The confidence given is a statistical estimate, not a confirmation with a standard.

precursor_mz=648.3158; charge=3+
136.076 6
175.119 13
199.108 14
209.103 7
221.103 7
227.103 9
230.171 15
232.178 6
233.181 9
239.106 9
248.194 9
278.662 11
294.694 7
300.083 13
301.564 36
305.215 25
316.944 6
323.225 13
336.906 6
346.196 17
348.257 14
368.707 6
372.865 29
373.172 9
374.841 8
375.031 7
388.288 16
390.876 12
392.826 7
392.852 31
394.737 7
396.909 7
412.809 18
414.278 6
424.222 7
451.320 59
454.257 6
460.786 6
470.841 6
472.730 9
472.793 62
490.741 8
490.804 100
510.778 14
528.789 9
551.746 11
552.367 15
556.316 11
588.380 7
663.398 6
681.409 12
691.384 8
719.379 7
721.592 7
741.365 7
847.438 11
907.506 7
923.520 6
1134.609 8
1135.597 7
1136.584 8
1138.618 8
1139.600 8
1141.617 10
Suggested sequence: [TMTpro]-HGGYQPS[Phospho]DEHK[TMTpro]
Match probability: 0.98
Mass error: +1.3 ppm; Bond coverage: 5 of 10; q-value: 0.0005; From protein: Creatine kinase B-type (Ckb, Q04447); Residues: 97-107; Organism: Mus musculus; Order taken from the database: H1-G3, P6-E9
Annotated peaks:
136.076 → immonium Y
278.662 → b3(2+)
294.694 → y2(2+)
305.215 → intact tag
414.278 → a1
424.222 → b5(2+)
451.320 → y1
556.316 → b3
588.380 → y2
691.384 → a4
719.379 → b4
847.438 → b5

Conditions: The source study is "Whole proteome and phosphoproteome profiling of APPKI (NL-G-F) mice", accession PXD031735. The origin of the sample is Mus musculus. Brain proteome and phosphoproteome of APP knock-in (NL-G-F) mice were profiled with TMT labelling and compared with wild type controls to understand molecular changes in amyloid pathology. Cleavage enzyme: trypsin. Instrument = Q Exactive HF; fragmentation = HCD.